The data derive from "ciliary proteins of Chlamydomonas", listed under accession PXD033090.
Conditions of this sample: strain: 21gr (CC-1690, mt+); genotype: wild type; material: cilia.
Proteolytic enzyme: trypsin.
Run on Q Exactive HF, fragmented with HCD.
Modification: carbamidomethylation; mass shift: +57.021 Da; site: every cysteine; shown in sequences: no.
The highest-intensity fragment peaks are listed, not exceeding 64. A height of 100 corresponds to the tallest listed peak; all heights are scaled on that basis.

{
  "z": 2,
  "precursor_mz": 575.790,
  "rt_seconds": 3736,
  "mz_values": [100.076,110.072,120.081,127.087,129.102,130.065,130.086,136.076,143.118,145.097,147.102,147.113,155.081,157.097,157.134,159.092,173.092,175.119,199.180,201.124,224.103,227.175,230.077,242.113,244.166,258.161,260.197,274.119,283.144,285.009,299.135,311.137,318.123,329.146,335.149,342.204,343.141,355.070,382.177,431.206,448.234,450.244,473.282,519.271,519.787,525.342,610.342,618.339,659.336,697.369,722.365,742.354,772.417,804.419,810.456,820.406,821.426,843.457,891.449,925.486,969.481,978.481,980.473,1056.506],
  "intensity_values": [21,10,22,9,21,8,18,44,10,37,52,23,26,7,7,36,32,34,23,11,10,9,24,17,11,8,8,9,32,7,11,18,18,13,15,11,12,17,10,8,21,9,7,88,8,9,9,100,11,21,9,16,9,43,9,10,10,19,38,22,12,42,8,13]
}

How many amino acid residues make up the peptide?
Residues: 10.

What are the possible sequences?
ATSSWVALCR
Assignment confidence: secure
Alternatives: none

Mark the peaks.
y1 +R at 175.119, y2 +C at 335.149, y3 +L at 448.234, y4 +A at 519.271, y5 +V at 618.339, y6 +W at 804.419, y7 +S at 891.449, y8 +S at 978.481, b2 +AT at 173.092, y2-NH3 at 318.123, y3-NH3 at 431.206, b2-H2O at 155.081, b3-H2O at 242.113, b4-H2O at 329.146, a2 at 145.097, int(SW) at 274.119, immonium W at 159.092

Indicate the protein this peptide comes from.
Dynein axonemal heavy chain 7 (CHLRE_05g244250v5, A0A2K3DSC5), residues 3206 to 3215.

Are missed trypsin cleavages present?
No missed cleavages.